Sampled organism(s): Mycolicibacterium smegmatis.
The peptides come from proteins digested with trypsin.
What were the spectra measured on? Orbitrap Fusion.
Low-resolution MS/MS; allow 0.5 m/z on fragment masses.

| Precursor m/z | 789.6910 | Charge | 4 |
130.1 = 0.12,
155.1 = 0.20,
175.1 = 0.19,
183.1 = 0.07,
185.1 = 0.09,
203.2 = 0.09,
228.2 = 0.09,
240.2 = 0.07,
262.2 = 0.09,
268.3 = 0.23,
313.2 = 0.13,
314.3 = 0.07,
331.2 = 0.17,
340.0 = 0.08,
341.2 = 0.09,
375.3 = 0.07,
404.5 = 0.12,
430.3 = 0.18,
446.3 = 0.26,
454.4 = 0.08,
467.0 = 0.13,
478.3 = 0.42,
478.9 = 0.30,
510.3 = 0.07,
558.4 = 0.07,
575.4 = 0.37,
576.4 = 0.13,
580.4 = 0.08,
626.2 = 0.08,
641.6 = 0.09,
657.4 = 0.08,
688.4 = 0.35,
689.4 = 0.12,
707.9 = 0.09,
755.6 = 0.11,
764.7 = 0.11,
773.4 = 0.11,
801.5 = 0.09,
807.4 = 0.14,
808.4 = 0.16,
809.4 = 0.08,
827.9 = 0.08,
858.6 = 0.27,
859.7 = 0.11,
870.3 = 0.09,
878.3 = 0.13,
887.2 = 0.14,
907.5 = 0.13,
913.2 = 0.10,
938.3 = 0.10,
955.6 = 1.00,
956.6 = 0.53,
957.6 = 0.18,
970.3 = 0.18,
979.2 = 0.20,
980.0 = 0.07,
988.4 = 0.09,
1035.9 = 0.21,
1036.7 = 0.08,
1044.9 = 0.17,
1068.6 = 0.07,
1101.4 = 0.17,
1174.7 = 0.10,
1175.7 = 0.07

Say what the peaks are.
y1: 175.1
y2: 262.2
y3: 375.3
y4: 446.3
y5: 575.4
y6: 688.4
y7: 801.5
y8: 858.6
y9: 955.6
y9++: 478.3
y10: 1068.6
b2: 203.2
b3: 331.2
b4: 430.3
b6: 657.4
b16++: 887.2
b18++: 988.4
b19++: 1044.9
b20++: 1101.4
y5-NH3: 558.4
b2-H2O: 185.1
b3-H2O: 313.2
y5 M+1: 576.4
y6 M+1: 689.4
y8 M+1: 859.7
y9 M+1: 956.6

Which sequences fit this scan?
1. TTQVLNPLESDRPHLATTLLPGLLEALSR (prob. 0.99)

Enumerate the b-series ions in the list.
b2, b3, b4, b6, b16, b18, b19 and b20.

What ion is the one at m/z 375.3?
m/z 375.3 is y3: the last 3 residues (LSR), charge 1+.